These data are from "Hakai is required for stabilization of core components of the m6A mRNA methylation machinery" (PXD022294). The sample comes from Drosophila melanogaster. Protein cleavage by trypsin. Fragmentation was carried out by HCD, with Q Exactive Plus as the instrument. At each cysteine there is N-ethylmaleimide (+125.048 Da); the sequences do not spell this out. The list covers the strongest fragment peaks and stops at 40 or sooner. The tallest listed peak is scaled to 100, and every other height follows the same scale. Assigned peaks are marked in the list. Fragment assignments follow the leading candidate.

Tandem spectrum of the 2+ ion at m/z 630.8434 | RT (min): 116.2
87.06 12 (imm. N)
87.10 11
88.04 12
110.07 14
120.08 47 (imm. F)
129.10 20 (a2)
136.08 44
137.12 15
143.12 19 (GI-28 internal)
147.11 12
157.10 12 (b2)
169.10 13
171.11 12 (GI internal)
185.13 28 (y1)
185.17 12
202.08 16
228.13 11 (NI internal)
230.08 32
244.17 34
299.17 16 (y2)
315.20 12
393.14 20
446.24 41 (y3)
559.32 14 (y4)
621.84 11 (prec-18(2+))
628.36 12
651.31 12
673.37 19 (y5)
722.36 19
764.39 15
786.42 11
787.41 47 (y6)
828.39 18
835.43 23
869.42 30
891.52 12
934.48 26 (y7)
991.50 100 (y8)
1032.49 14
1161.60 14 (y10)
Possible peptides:
  VGIGFNNIFNR[Label:13C(6)15N(4)]	99%
Elemental formula: C51[13C]6H87N13[15N]4O15 | Monoisotopic mass: 1259.6650 Da | Error: +5.7 ppm | Explained intensity: 52% | Cleavages seen: 10 of 10 | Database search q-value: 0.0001 | Stretches of unproven order: none